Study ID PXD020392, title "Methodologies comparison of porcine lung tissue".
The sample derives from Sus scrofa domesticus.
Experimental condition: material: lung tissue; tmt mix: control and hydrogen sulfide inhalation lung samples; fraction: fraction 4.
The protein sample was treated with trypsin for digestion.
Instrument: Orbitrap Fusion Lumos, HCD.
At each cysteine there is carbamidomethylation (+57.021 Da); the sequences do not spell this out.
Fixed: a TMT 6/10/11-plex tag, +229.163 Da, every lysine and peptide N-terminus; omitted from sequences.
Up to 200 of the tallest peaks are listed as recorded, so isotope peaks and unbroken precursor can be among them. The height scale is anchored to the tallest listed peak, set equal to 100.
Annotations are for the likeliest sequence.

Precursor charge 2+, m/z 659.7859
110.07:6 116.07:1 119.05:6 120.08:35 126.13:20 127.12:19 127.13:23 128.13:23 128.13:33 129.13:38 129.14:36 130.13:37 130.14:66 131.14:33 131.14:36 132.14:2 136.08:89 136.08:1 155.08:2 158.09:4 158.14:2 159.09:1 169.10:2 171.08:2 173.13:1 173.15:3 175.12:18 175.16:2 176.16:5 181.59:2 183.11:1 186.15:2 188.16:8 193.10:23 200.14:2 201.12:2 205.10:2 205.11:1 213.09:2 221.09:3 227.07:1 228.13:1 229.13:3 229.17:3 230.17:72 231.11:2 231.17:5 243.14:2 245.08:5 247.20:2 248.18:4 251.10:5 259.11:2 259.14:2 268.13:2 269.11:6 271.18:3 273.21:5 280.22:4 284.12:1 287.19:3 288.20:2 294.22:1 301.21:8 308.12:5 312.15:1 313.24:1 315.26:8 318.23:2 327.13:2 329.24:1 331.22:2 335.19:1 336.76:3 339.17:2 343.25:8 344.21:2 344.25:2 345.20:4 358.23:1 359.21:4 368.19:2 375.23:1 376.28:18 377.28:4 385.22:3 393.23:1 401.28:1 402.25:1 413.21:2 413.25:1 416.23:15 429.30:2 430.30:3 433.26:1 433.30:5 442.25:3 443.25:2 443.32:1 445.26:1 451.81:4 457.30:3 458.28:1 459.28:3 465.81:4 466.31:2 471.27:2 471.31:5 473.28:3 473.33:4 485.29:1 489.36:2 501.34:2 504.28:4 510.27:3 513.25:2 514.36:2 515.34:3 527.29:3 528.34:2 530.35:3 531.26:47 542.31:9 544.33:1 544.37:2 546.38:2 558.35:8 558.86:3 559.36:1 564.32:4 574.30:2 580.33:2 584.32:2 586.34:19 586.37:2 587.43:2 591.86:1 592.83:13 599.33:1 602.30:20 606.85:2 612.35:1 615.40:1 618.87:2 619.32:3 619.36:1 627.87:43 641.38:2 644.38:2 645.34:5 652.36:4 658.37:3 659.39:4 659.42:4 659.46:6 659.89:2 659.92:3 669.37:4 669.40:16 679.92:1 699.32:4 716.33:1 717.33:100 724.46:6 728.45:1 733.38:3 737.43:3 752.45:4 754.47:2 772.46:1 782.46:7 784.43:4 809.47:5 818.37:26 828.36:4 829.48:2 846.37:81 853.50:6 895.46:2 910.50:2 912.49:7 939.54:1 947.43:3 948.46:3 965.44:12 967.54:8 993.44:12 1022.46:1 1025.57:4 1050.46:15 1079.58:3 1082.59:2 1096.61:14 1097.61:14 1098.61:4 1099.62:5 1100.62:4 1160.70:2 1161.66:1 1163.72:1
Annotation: 120.08: imm F, 126.13: tag reporter, 127.12: tag reporter, 127.13: tag reporter, 128.13: tag reporter, 128.13: tag reporter, 129.13: tag reporter, 129.14: tag reporter, 130.13: tag reporter, 130.14: tag reporter, 131.14: tag reporter, 131.14: tag reporter, 132.14: tag reporter M+1, 136.08: imm Y, 193.10: internal-GY-CO, 205.10: internal-FG, 221.09: internal-GY, 227.07: internal-DE-H2O, 230.17: tag ion, 231.17: tag ion M+1, 245.08: internal-DE, 251.10: y2-H2O, 269.11: y2, 273.21: a1, 301.21: b1, 308.12: y3-H2O, 416.23: b2, 513.25: b3-H2O, 531.26: b3, 574.30: a4, 602.30: b4, 699.32: b5-H2O, 717.33: b5, 818.37: a6, 828.36: b6-H2O, 846.37: b6, 965.44: a7, 993.44: b7, 1022.46: a8, 1050.46: b8
Peptide matches:
1. ADDADEFGYS | almost certain
Monoisotopic mass: 1317.5564 Da; Mass error: +0.7 ppm; Explained intensity: 63%; Bonds covered: 8 of 9; Neutral mass: 1317.557 Da; Termini: one end was not made by the enzyme; Residues whose order the peaks leave open: Y9-S10